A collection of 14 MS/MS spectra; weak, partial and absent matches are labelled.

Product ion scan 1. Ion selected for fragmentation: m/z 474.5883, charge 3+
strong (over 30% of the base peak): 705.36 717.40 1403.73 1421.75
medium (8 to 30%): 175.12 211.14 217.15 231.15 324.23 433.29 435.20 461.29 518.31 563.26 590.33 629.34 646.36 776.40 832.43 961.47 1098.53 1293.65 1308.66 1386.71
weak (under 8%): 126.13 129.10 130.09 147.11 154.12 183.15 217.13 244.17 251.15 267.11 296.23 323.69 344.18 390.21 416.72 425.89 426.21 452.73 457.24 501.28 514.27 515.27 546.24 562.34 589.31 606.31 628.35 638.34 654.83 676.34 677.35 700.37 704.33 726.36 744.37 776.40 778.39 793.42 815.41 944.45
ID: no peptide assigned

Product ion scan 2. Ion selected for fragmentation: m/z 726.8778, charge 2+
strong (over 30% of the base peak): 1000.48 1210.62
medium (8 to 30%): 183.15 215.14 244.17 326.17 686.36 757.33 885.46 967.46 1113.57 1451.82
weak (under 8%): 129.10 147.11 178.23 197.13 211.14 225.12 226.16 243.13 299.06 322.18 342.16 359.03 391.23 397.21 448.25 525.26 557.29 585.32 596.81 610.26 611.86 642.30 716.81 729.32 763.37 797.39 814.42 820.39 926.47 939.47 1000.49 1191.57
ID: no confident match

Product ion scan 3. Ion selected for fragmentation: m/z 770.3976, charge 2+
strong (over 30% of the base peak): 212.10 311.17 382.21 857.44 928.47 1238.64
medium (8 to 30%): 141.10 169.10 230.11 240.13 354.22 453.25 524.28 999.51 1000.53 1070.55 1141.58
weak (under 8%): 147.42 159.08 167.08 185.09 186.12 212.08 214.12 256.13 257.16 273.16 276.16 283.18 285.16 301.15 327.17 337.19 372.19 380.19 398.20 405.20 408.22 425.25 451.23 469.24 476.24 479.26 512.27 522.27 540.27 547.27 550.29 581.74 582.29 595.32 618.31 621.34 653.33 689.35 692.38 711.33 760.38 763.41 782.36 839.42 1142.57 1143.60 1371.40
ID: no confident match

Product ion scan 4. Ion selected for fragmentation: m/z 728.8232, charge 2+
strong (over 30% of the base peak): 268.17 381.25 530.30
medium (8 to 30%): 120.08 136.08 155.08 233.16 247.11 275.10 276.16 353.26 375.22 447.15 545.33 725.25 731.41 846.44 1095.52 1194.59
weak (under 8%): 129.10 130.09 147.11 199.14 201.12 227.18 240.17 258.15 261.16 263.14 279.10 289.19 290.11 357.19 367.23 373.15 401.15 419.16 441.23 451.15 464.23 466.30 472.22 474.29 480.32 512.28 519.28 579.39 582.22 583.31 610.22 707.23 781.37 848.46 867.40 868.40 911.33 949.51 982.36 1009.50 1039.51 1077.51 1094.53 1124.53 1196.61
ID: not identified

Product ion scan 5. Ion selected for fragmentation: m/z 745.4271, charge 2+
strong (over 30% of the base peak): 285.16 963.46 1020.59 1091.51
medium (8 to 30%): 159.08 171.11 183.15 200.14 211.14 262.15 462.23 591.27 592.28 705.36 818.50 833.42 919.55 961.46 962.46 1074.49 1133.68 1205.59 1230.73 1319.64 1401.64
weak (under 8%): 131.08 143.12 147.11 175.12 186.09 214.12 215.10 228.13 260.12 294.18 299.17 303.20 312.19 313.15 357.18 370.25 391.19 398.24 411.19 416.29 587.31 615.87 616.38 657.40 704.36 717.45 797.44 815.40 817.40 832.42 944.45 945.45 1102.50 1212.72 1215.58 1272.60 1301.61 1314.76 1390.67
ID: none found

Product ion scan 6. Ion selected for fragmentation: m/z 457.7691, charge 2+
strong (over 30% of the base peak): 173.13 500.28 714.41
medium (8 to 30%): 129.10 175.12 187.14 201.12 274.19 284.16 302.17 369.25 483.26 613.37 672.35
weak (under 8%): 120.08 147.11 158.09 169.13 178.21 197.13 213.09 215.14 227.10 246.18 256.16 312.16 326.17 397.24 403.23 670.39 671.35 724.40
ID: SLTLPEVR, probability 98%
Peak labels: y(4) (500.28); y(6) (714.41); a(2) (173.13); y(2) (274.19); y(5) (613.37); b(2) (201.12); b(3)-H2O (284.16); b(3) (302.17); int LT-CO (187.14); y(4)-NH3 (483.26); y(1) (175.12); int PE (227.10); int LT (215.14); b(4)-H2O (397.24); int LT-H2O (197.13); int PEV (326.17); y(3) (403.23); y(1)-NH3 (158.09)

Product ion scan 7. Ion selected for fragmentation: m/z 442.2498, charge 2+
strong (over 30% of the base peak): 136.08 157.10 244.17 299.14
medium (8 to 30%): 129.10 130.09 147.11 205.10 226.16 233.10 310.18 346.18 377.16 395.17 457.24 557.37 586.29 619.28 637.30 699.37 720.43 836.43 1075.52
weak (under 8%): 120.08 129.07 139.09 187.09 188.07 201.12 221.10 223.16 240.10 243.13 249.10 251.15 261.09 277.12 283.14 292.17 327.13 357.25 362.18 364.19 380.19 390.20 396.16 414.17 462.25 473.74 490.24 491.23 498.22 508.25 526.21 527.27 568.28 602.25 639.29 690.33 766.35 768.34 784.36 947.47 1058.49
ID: YYSLIPK, probability 85%
Peak labels: Y immonium (136.08); y(2) (244.17); a(2) (299.14); y(1) (147.11); y(1)-H2O (129.10); y(1)-NH3 (130.09); y(5) (557.37); y(6) (720.43); y(2)-H2O (226.16); int YSL-H2O (346.18); int SL (201.12); y(3) (357.25); int YSL (364.19); b(3)-H2O (396.16); b(3) (414.17); b(2) (327.13)

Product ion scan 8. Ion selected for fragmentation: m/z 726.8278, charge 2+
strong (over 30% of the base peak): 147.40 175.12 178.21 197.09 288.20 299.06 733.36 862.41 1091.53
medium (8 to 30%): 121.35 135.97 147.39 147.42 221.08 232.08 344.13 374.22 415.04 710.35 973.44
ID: none found

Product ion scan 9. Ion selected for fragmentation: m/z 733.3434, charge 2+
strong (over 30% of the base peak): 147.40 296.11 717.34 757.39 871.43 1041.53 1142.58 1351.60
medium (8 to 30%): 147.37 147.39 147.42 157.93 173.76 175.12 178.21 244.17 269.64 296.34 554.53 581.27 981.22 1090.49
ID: unassigned

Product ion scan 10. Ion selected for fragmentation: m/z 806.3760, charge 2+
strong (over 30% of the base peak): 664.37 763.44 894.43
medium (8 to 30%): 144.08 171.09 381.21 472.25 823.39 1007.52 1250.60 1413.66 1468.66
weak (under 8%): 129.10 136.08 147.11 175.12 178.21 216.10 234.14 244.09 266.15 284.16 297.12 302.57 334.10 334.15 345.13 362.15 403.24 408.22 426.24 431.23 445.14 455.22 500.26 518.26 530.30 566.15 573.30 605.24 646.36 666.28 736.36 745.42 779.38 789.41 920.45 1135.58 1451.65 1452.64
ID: unassigned

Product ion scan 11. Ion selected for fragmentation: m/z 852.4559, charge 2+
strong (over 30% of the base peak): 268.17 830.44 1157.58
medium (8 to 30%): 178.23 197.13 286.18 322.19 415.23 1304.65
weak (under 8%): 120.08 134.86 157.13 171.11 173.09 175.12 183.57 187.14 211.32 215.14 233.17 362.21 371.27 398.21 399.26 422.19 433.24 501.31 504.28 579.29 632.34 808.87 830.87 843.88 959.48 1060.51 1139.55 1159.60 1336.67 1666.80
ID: unidentified

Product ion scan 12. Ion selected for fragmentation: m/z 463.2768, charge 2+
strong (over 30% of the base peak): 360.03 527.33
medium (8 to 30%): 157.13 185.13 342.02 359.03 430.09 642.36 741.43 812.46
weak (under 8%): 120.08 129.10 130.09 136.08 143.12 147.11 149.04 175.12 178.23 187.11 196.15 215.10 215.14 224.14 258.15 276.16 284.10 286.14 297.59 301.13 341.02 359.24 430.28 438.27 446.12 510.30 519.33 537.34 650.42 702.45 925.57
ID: LAVDPAALR, probability 99%
Peak labels: y(5) (527.33); y(7) (741.43); y(6) (642.36); b(2) (185.13); a(2) (157.13); y(8) (812.46); y(1) (175.12); y(4) (430.28); y(5)-NH3 (510.30); int VD-CO (187.11); int VD (215.10); int AVD (286.14); y(3) (359.24)

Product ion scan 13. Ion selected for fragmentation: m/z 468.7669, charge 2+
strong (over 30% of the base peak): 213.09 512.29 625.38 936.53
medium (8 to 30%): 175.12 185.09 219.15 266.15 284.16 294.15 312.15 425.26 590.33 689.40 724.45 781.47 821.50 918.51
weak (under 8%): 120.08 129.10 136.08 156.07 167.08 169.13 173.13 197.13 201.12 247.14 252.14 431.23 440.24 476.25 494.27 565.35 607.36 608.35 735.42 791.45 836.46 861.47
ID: DPVHVTIR, probability 50%
Peak labels: y(5) (625.38); b(2) (213.09); p (936.53); b(3) (312.15); y(6) (724.45); a(3) (284.16); y(1) (175.12); a(2) (185.09); b(3)-H2O (294.15); y(7) (821.50); y(5)-NH3 (608.35); int PV-CO (169.13); int PV (197.13); int VT-CO (173.13); int VT (201.12)

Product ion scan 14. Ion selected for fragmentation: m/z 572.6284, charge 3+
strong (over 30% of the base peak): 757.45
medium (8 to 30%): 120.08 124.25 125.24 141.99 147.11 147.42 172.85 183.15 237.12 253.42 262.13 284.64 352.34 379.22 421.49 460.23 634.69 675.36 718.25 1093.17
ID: none found

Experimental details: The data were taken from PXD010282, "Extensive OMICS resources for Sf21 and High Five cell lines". Species listed for the study: Spodoptera frugiperda and Trichoplusia ni. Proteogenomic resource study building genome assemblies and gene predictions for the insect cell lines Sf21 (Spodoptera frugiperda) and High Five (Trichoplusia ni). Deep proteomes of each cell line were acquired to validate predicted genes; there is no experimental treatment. The digesting enzyme was trypsin. Multiply charged fragments may be listed at their singly charged m/z, since the data were charge-deconvoluted.